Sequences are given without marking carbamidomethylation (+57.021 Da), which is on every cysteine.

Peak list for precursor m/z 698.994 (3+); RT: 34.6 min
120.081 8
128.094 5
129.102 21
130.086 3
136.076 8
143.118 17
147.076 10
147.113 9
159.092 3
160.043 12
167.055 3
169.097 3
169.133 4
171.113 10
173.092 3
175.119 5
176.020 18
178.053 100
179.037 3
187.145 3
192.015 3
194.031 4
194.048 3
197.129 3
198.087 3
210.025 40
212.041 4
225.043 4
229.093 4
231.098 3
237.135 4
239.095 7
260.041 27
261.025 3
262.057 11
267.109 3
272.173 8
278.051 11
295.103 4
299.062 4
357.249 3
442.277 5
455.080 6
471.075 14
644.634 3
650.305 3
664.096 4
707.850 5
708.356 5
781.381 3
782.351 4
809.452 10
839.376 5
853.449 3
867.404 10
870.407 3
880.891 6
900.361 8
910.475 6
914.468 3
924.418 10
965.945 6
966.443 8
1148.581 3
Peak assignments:
120.08 immonium F
143.12 a2
147.08 y2
171.11 b2
707.85 b13^2
708.36 b13^2 iso1
781.38 b14^2
839.38 y16-NH3^2
867.40 b16^2
924.42 b17^2
965.95 b18-H2O^2
966.44 b18-NH3^2
1148.58 b11
Best match: GLTEGLHGFHVHEFGDNTAG [85%]
Modified residues: none
Molecular formula: C92H131N27O30
Bond coverage: 7 of 19
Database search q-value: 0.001
Protein match: Superoxide dismutase [Cu-Zn] (SOD1, P00441)
Measured neutral mass: 2093.960 Da
Cleavage: one end was not made by the enzyme
Order not fixed by the main ion series: G1-L2, T3-V11, H12-E13, G15-D16, A19-G20

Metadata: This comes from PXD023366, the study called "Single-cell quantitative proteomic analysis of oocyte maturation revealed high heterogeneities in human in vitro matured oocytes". The material is from Homo sapiens. The sample: material: oocyte (single cell); time: germinal vesicle stage; treatment: none (immature). The protease used was trypsin. Instrument = Q Exactive HF; fragmentation = HCD.